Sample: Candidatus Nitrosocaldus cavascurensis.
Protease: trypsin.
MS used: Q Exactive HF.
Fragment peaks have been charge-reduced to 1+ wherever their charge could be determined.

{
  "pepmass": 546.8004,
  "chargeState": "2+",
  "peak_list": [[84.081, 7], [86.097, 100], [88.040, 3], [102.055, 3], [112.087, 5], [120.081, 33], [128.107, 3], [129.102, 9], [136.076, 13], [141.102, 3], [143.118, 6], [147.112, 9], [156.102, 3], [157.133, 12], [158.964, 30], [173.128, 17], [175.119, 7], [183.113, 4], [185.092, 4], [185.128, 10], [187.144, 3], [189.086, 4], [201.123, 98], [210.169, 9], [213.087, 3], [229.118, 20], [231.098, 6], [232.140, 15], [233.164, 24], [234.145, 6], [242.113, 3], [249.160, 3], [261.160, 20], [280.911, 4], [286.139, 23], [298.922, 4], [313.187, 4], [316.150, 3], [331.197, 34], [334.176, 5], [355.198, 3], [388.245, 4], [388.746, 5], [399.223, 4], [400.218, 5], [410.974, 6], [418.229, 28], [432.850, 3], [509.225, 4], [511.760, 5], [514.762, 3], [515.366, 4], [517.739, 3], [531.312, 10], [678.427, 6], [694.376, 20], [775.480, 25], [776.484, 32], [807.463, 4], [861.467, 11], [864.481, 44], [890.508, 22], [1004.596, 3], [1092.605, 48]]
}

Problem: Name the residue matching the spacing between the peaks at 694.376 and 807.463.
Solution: The step is 113.087; leucine or isoleucine (L/I) has residue mass 113.084 and matches it.

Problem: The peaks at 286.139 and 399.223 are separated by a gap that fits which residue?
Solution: The separation is 113.084, consistent with leucine or isoleucine (L/I) at residue mass 113.084.

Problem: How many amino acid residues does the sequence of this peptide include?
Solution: Residues: 10.

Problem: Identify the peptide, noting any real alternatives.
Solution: DIGLYISPSK 99%

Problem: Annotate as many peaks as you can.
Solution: K-NH3 immonium = 84.081, L/I immonium = 86.097, a1 = 88.040, y1-H2O = 129.102, Y immonium = 136.076, y1 = 147.112, int. SP = 185.092, a2 = 201.123, b2 = 229.118, y2 = 234.145, b3 = 286.139, y3-H2O = 313.187, y3 = 331.197, int. GLY = 334.176, b4 = 399.223, y4-H2O = 400.218, y4 = 418.229, y5 = 531.312, y6 = 694.376, y7 = 807.463, y8 = 864.481

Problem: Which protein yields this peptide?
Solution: Uncharacterized protein (NCAV_1336, A0A2K5AS89), residues 392 to 401.

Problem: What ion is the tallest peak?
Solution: Ion L/I immonium is the peak at m/z 86.097: the immonium ion of leucine or isoleucine.

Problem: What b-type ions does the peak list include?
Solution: b2, b3 and b4.

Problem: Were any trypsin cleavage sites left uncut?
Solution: There are none.